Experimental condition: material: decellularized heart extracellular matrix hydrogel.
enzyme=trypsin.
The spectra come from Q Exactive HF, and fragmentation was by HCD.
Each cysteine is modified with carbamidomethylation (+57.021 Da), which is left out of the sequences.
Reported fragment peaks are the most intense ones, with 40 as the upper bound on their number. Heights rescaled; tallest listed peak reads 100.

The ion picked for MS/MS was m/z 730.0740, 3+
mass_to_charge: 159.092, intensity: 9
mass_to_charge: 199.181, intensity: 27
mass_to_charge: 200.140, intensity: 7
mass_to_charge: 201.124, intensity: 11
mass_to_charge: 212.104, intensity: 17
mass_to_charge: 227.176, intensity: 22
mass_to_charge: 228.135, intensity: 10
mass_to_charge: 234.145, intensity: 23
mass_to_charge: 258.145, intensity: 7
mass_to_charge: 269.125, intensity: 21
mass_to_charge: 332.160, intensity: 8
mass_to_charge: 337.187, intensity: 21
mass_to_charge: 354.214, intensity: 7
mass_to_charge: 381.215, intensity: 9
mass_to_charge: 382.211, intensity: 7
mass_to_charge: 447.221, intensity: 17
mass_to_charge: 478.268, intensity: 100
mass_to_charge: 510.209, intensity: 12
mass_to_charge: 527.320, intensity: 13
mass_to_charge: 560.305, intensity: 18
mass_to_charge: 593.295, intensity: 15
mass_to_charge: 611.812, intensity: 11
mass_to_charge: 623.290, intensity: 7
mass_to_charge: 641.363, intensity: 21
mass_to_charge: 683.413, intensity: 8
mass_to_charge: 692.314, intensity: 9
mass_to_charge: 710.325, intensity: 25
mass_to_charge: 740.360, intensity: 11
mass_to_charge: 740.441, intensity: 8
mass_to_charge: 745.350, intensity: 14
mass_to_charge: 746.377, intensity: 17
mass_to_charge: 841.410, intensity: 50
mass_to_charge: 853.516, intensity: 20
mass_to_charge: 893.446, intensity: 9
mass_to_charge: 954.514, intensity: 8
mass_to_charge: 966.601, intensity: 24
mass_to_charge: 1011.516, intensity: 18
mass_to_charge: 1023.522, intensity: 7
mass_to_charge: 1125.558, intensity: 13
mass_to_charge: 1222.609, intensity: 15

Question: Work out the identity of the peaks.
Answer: [(234.145, "y2+"), (381.215, "y3+"), (478.268, "y4+"), (593.295, "y5+"), (740.360, "y6+"), (841.410, "y7+"), (1011.516, "y9+"), (1125.558, "y10+"), (1222.609, "y11+"), (611.812, "y11++"), (227.176, "b2+"), (683.413, "b6+"), (853.516, "b8+"), (966.601, "b9+"), (199.181, "a2+"), (212.104, "internal-PN"), (269.125, "internal-PNG"), (332.160, "internal-PFS"), (382.211, "internal-GLPN")]

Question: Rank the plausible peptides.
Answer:
* ILVNKDIGLPNGLTFDPFSK: 0.99

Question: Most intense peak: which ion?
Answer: mz=478.268; ion=y4+; description=the last 4 residues (PFSK), charge 1+

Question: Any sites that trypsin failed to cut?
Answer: 1 missed, following K5.

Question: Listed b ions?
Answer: b2, b6, b8 and b9.